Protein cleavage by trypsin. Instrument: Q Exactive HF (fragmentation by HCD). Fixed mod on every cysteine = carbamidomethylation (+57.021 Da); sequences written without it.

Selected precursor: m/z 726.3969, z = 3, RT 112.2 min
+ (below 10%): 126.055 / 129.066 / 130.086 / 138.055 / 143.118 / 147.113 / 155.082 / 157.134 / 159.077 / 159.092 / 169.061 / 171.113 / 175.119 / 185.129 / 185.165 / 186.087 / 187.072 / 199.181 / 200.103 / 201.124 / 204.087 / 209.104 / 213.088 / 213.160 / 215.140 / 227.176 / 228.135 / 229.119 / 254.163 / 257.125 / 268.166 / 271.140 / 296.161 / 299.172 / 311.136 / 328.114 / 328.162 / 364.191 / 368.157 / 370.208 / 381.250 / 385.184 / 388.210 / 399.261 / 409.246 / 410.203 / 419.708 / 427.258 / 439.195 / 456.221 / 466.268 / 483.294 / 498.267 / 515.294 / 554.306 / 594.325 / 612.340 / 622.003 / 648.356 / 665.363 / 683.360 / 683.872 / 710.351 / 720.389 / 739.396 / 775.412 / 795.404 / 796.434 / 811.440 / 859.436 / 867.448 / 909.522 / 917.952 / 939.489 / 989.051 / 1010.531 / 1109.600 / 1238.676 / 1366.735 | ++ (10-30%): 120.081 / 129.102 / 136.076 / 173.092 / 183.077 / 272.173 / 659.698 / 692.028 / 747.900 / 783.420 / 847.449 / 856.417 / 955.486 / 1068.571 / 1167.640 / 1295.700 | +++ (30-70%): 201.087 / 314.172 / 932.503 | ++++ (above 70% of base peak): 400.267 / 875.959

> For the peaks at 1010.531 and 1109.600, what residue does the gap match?
Difference 99.069, in line with valine (V) (residue mass 99.068).

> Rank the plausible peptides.
EALLGQAQAGAVIVEPDDPRK
Probability: 0.99

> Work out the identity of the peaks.
y1 +K = 147.113 | y3 +PR = 400.267 | y4 +D = 515.294 | y6²⁺ +PD = 364.191 | y7 +E = 856.417 | y8 +V = 955.486 | y9 +I = 1068.571 | y10 +V = 1167.640 | y11 +A = 1238.676 | y12 +G = 1295.700 | y12²⁺ = 648.356 | y13 +A = 1366.735 | y13²⁺ = 683.872 | y14²⁺ +Q = 747.900 | y15²⁺ +A = 783.420 | y16²⁺ +Q = 847.449 | y17²⁺ +G = 875.959 | y18²⁺ +L = 932.503 | y18³⁺ = 622.003 | y19²⁺ +L = 989.051 | y19³⁺ = 659.698 | b2 +EA = 201.087 | b3 +L = 314.172 | b4 +L = 427.258 | b6 +GQ = 612.340 | b8 +AQ = 811.440 | b10 +AG = 939.489 | b11 +A = 1010.531 | b12 +V = 1109.600 | y1-H2O = 129.102 | y1-NH3 = 130.086 | y4-NH3 = 498.267 | y6-NH3 = 710.351 | y7-H2O²⁺ = 419.708 | y17-NH3²⁺ = 867.448 | b2-H2O = 183.077 | b3-H2O = 296.161 | b4-H2O = 409.246 | b5-H2O = 466.268 | b6-H2O = 594.325 | b7-H2O = 665.363 | a2 = 173.092 | a4 = 399.261 | precursor-H2O³⁺ = 720.389 | internal-AG = 129.066 | internal-LG-CO = 143.118 | internal-AL-CO = 157.134 | internal-LG = 171.113 | internal-AL = 185.129 | internal-VI-CO = 185.165 | internal-GQ = 186.087 | internal-LL-CO = 199.181 | internal-QA = 200.103 | internal-VE-CO = 201.124 | internal-PD = 213.088 | internal-VI = 213.160 | internal-LL = 227.176 | internal-GAV = 228.135 | internal-VE = 229.119 | internal-PR = 254.163 | internal-GQA = 257.125 | internal-AQA = 271.140 | internal-LGQ = 299.172 | internal-PDD = 328.114 | internal-QAQ = 328.162 | internal-LGQA = 370.208 | internal-GQAQ = 385.184